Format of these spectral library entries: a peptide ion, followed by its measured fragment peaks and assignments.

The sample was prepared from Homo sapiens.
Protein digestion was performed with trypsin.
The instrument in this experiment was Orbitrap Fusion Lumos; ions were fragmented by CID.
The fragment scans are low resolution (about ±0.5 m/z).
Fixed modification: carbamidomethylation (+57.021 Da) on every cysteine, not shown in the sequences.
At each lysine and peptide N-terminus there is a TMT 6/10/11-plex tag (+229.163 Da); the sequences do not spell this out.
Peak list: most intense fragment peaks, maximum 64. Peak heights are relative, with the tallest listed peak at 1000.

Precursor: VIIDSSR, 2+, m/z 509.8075
BEGIN PEAKS
175.19 ... 69 [y1]
187.16 ... 34
230.24 ... 158
288.26 ... 33
301.23 ... 49 [a1]
329.21 ... 114 [b1]
331.23 ... 81 [y3-H2O]
332.07 ... 35
349.20 ... 679 [y3]
359.19 ... 269
376.24 ... 57
401.23 ... 39
402.76 ... 59
442.40 ... 62 [b2]
447.36 ... 36
451.26 ... 45
454.26 ... 67
459.49 ... 52
464.44 ... 33
467.60 ... 34
472.29 ... 46
473.18 ... 140
474.33 ... 60
477.63 ... 42
488.74 ... 127
492.15 ... 64
493.53 ... 57
494.83 ... 29
496.75 ... 91
497.61 ... 44
498.40 ... 32
500.83 ... 436 [prec-H2O++]
503.66 ... 91
505.18 ... 43
545.34 ... 38
546.56 ... 42
555.43 ... 80 [b3]
577.21 ... 56
625.91 ... 40
626.80 ... 89
627.92 ... 56
643.49 ... 33
660.31 ... 338
661.41 ... 38
670.46 ... 1000 [b4]
671.37 ... 50 [b4 iso1]
685.51 ... 109
686.75 ... 95
690.49 ... 207 [y6]
691.46 ... 43 [y6 iso1]
699.13 ... 29
717.38 ... 43
739.54 ... 30 [b5-H2O]
757.49 ... 32 [b5]
789.51 ... 95
806.53 ... 30
826.62 ... 77
832.47 ... 29
844.51 ... 101 [b6]
860.47 ... 63
861.58 ... 115
862.54 ... 66
864.47 ... 96
919.56 ... 36
END PEAKS
Reliability: 0.99

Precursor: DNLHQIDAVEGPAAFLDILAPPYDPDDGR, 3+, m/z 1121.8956
BEGIN PEAKS
516.58 ... 23
559.25 ... 36 [y5]
618.54 ... 12
674.28 ... 11 [y6]
683.01 ... 21 [b10++]
709.35 ... 12 [b4]
711.55 ... 22 [b11++]
795.60 ... 35 [b13++]
831.18 ... 47 [b14++]
831.95 ... 12
837.37 ... 15
904.73 ... 71 [b15++]
934.43 ... 27 [y8]
950.50 ... 22 [b6]
951.72 ... 11
961.19 ... 41 [b16++]
968.32 ... 20
969.59 ... 21
1009.62 ... 16
1013.44 ... 39 [y9-H2O]
1014.35 ... 18 [y9-H2O iso1]
1016.67 ... 172
1018.79 ... 290 [b17++]
1019.51 ... 41
1031.46 ... 661 [y9]
1032.46 ... 311 [y9 iso1]
1033.50 ... 48
1061.41 ... 20
1065.67 ... 30 [b7]
1066.57 ... 25 [b7 iso1]
1075.35 ... 222 [b18++]
1076.07 ... 41
1084.60 ... 12
1099.56 ... 12
1102.51 ... 120 [y10]
1103.48 ... 59 [y10 iso1]
1104.56 ... 11
1131.85 ... 191 [b19++]
1132.61 ... 34
1136.59 ... 11 [b8]
1137.52 ... 11
1158.57 ... 31
1167.40 ... 1000 [b20++]
1168.12 ... 204
1168.91 ... 29
1198.67 ... 14
1215.57 ... 48 [y11]
1216.56 ... 34 [y11 iso1]
1217.61 ... 10
1235.66 ... 37 [b9]
1236.60 ... 17 [b9 iso1]
1328.64 ... 18
1334.73 ... 26
1346.11 ... 30
1364.72 ... 33 [b10]
1365.71 ... 23 [b10 iso1]
1403.52 ... 33
1404.23 ... 28
1421.66 ... 14
1443.58 ... 11
1451.94 ... 22 [b25++]
1567.00 ... 13
END PEAKS
Reliability: 0.99

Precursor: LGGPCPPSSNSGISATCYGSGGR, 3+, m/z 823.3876
BEGIN PEAKS
254.09 ... 108
286.37 ... 93
289.15 ... 114 [y3]
343.61 ... 96
376.32 ... 132 [y4]
433.36 ... 72 [y5]
434.32 ... 139
457.19 ... 123 [b3]
508.07 ... 77 [y10++]
524.31 ... 75
596.29 ... 272 [y6]
609.46 ... 257
624.28 ... 74
642.19 ... 169 [b11++]
661.87 ... 297 [b12-H2O++]
668.23 ... 95
670.85 ... 172 [b12++]
691.90 ... 89
705.49 ... 123
714.38 ... 712 [b5]
715.50 ... 219 [b5 iso1]
727.46 ... 407 [b13++]
729.35 ... 95
737.33 ... 82 [y15++]
738.31 ... 72
740.33 ... 83
756.37 ... 204 [y7]
757.24 ... 121 [y7 iso1]
762.26 ... 118
770.70 ... 139
792.02 ... 102
793.67 ... 100
797.60 ... 360 [b15-H2O++]
802.65 ... 183
805.77 ... 87
810.17 ... 153
811.72 ... 826
812.81 ... 84
814.35 ... 108
857.37 ... 598 [y8]
858.59 ... 109
868.75 ... 86
878.31 ... 412 [y18++]
880.24 ... 77
881.16 ... 152
910.39 ... 192 [y9-H2O]
928.26 ... 150 [y9 or b17-H2O++]
929.41 ... 115
937.56 ... 76
973.43 ... 107
989.88 ... 78
997.42 ... 231 [y10-H2O or y20-H2O++]
1015.44 ... 499 [y10]
1016.52 ... 357 [y10 iso1]
1018.20 ... 172
1019.20 ... 124
1047.31 ... 80 [b19++]
1090.84 ... 86 [b20++]
1104.52 ... 1000
1105.45 ... 290
1110.16 ... 98 [b21-H2O++]
1147.90 ... 170
1217.64 ... 103
1437.46 ... 77
END PEAKS
Reliability: 0.99

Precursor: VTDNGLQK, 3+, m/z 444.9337
BEGIN PEAKS
175.14 ... 18
243.88 ... 132
252.70 ... 322 [y2++]
273.41 ... 22
309.29 ... 52 [y3++]
329.22 ... 21 [b1]
330.19 ... 33 [b4++]
337.93 ... 108 [y4++]
339.05 ... 15
345.26 ... 47
349.33 ... 16
358.61 ... 72
362.25 ... 26
375.28 ... 15
376.28 ... 374 [y1]
377.37 ... 47 [y1 iso1]
383.53 ... 17
392.69 ... 139
395.51 ... 20
399.29 ... 18
400.59 ... 21
401.36 ... 75
406.59 ... 194
407.37 ... 25
412.89 ... 575
414.60 ... 49
415.33 ... 1000 [b6++]
416.33 ... 38
417.21 ... 20
420.42 ... 34
423.25 ... 25
424.44 ... 26
427.20 ... 62
428.95 ... 143
430.44 ... 60 [b2]
433.26 ... 220
434.46 ... 16
435.70 ... 86
436.34 ... 367
439.02 ... 455 [prec-H2O+++]
440.01 ... 20
458.17 ... 15
470.28 ... 48
470.95 ... 79
479.32 ... 134 [b7++]
487.37 ... 42 [y2-NH3]
503.60 ... 51
504.36 ... 846 [y2]
505.32 ... 114 [y2 iso1]
545.23 ... 30
546.25 ... 19
575.10 ... 15
588.44 ... 21
601.48 ... 24
659.44 ... 29 [b4]
698.40 ... 17
714.40 ... 15
715.40 ... 17
716.40 ... 462 [b5]
717.36 ... 90 [b5 iso1]
732.48 ... 20
812.48 ... 32 [b6-NH3]
829.53 ... 149 [b6]
830.51 ... 29 [b6 iso1]
END PEAKS
Reliability: 0.99